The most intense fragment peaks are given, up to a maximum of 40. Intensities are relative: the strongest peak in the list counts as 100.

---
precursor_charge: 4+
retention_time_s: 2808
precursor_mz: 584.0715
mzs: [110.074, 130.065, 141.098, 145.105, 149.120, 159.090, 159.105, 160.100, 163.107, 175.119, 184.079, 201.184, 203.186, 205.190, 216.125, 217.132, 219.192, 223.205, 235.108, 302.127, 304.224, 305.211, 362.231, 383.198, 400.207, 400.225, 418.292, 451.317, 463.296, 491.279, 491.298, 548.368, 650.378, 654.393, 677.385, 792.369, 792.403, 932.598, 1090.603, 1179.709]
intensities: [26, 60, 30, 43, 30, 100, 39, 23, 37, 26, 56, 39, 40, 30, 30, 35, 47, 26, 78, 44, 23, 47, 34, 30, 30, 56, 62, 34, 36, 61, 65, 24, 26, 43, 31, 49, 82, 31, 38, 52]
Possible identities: {"[+304.2054]-WWDFSGAFTVK[+304.2054]PQR": "very strong, 99%"}
PTMs: an iTRAQ 8-plex tag on the N-terminus and an iTRAQ 8-plex tag on K11
Calculated monoisotopic mass: 2332.2578 Da
Error: -0.4 ppm
Protein's organism: Felis catus
Order taken from the database: F4-S5, G6-A7, F8-K11, P12-Q13
Peak labels: 159.090: imm W, 175.119: y(1), 383.198: y(3)-NH3, 400.225: y(3), 463.296: a(1), 491.298: b(1), 654.393: y(9) 2+, 677.385: b(2), 792.403: b(3), 1179.709: y(7)

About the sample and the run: This sample is of Felis catus origin. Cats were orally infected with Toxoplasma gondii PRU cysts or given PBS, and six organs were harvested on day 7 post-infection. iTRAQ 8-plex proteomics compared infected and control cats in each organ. Sample details: time: 7 days post-infection. The peptides come from proteins digested with trypsin. Analysis was carried out on TripleTOF 5600.